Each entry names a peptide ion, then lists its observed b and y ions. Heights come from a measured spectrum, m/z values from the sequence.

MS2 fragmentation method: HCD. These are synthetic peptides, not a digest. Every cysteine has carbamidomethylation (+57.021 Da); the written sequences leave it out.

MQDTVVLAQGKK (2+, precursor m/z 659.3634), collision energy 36
- 147.113|150 y1
- 260.106|667 b2
- 275.208|141 y2
- 332.229|464 y3
- 375.133|308 b3
- 460.288|300 y4
- 476.181|138 b4
- 531.325|712 y5
- 644.409|811 y6
- 743.477|1000 y7
- 842.546|393 y8
- 943.594|451 y9
- 1058.620|927 y10
- 1186.679|70 y11

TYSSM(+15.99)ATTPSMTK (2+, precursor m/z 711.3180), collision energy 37
- 147.113|123 y1
- 248.160|213 y2
- 265.118|291 b2
- 352.150|47 b3
- 379.201|121 y3
- 466.233|82 y4
- 563.286|1000 y5
- 664.333|236 y6
- 765.381|190 y7
- 836.418|237 y8
- 983.454|39 y9
- 1070.486|41 y10
- 1157.518|70 y11

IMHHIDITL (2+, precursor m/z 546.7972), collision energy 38
- 132.102|614 y1
- 233.150|496 y2
- 245.132|56 b2
- 374.184|514 b6 2+
- 382.191|481 b3
- 481.250|189 b8 2+
- 490.255|81 y8 2+
- 519.250|499 b4
- 632.334|209 b5
- 747.361|1000 b6
- 860.445|105 b7
- 979.503|40 y8

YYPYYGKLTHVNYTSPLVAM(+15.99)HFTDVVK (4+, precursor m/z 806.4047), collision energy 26
- 147.113|209 y1
- 173.128|44 y3 2+
- 246.181|82 y2
- 327.134|348 b2
- 345.250|108 y3
- 423.229|89 y7 2+
- 424.187|127 b3
- 496.747|58 y8 2+
- 532.266|123 y9 2+
- 581.800|45 y10 2+
- 686.868|231 y12 2+
- 692.019|58 y18 3+
- 708.393|152 y6
- 730.384|159 y13 2+
- 750.370|113 b12 2+
- 763.396|143 y20 3+
- 780.908|86 y14 2+
- 825.102|135 y22 3+
- 845.452|217 y7
- 879.456|353 y23 3+
- 919.461|203 y16 2+
- 933.811|164 y24 3+
- 966.162|1000 y25 3+
- 968.995|96 y17 2+
- 992.487|99 y8
- 1031.009|77 b17 2+
- 1063.524|133 y9
- 1162.593|59 y10
- 1372.729|98 y12

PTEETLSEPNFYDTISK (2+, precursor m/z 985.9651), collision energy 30
- 147.113|38 y1
- 199.108|190 b2
- 234.145|236 y2
- 328.150|259 b3
- 347.229|78 y3
- 448.277|194 y4
- 457.193|499 b4
- 494.243|24 y8 2+
- 558.241|287 b5
- 563.304|181 y5
- 671.325|161 b6
- 726.367|152 y6
- 758.357|82 b7
- 873.435|80 y7
- 887.399|108 b8
- 987.478|49 y8
- 1084.531|1000 y9
- 1098.495|25 b10
- 1213.573|210 y10
- 1245.563|19 b11
- 1300.606|623 y11
- 1413.690|230 y12
- 1514.737|195 y13
- 1643.780|58 y14
- 1772.823|45 y15

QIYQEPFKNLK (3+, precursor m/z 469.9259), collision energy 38
- 147.113|583 y1
- 242.150|53 b2
- 260.197|242 y2
- 373.732|365 y6 2+
- 374.240|673 y3
- 502.335|356 y4
- 583.814|47 y9 2+
- 649.403|415 y5
- 746.456|1000 y6
- 875.499|163 y7

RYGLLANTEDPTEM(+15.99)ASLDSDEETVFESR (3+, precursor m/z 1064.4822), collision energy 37
- 175.119|175 y1
- 262.151|287 y2
- 391.194|88 y3
- 490.277|109 b4
- 538.262|298 y4
- 603.361|163 b5
- 637.330|81 y5
- 674.398|125 b6
- 738.378|141 y6
- 788.441|195 b7
- 867.421|113 y7
- 996.463|201 y8
- 997.462|95 b18 2+
- 1018.532|251 b9
- 1111.490|95 y9
- 1133.559|1000 b10
- 1198.522|327 y10
- 1313.549|358 y11
- 1331.659|73 b12
- 1426.633|197 y12
- 1460.702|109 b13
- 1513.665|187 y13
- 1584.702|79 y14

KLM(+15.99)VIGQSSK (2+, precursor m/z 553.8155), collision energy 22
- 147.113|513 y1
- 234.145|274 y2
- 242.186|231 b2
- 321.177|184 y3
- 489.768|448 y9 2+
- 506.257|534 y5
- 601.374|420 b5
- 619.341|243 y6
- 865.445|618 y8
- 873.486|301 b8
- 960.518|207 b9
- 978.529|1000 y9

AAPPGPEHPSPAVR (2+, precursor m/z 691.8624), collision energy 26
- 175.119|6 y1
- 240.134|7 b3
- 523.773|17 y10 2+
- 572.299|27 y11 2+
- 620.825|1000 y12 2+
- 626.362|21 y6
- 656.344|14 y13 2+
- 757.363|6 b8
- 763.421|12 y7
- 989.516|14 y9
- 1143.591|51 y11

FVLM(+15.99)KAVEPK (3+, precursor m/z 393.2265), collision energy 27
- 147.113|117 y1
- 244.166|670 y2
- 247.144|189 b2
- 272.160|33 y5 2+
- 336.208|46 y6 2+
- 373.208|38 y3
- 409.726|296 y7 2+
- 466.268|1000 y8 2+
- 472.277|98 y4
- 507.264|14 b4
- 515.802|379 y9 2+
- 543.314|221 y5
- 671.409|403 y6
- 706.396|17 b6
- 818.444|98 y7